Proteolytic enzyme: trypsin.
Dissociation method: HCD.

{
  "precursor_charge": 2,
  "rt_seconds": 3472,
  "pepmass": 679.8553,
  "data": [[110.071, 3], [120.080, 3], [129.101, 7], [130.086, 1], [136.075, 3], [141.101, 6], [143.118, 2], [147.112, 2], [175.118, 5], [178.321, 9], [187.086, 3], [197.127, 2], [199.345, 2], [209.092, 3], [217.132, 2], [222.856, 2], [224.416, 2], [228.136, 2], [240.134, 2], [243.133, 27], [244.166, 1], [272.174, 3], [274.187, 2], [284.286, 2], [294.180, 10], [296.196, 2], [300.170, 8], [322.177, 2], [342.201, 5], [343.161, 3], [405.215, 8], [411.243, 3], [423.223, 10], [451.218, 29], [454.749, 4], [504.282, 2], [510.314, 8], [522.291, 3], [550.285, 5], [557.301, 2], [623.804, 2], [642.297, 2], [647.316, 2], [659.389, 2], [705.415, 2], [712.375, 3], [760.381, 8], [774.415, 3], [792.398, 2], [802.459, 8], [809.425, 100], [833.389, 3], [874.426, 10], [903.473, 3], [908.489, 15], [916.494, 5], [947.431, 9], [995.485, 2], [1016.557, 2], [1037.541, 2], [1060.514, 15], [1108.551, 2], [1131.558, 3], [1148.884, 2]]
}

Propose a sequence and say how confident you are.
  [-17.0265]-QPLEVPSDVHVR, probability 99%

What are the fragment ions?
[(175.12, "y1 +R"), (274.19, "y2 +V"), (411.24, "y3 +H"), (510.31, "y4 +V"), (712.38, "y6 +SD"), (809.43, "y7 +P"), (405.22, "y7 2+"), (908.49, "y8 +V"), (454.75, "y8 2+"), (1037.54, "y9 +E"), (209.09, "b2 +[-17.0265]-QP"), (322.18, "b3 +L"), (451.22, "b4 +E"), (550.29, "b5 +V"), (792.40, "y7-NH3"), (294.18, "a3"), (423.22, "a4"), (522.29, "a5"), (197.13, "int(VP)"), (243.13, "int(LE)"), (342.20, "int(LEV)"), (110.07, "immonium H")]

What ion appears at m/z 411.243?
The peak at m/z 411.243 is assigned to y3, which represents the last 3 residues (HVR), charge 1+.

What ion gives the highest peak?
It is y7 at m/z 809.425: the last 7 residues (PSDVHVR), charge 1+.

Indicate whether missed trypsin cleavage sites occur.
Zero.

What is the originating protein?
Lon protease homolog, mitochondrial (PIM1, A0A511K8W9, Rhodotorula toruloides), residues 983 to 994 (other genes whose proteins hold it: 1).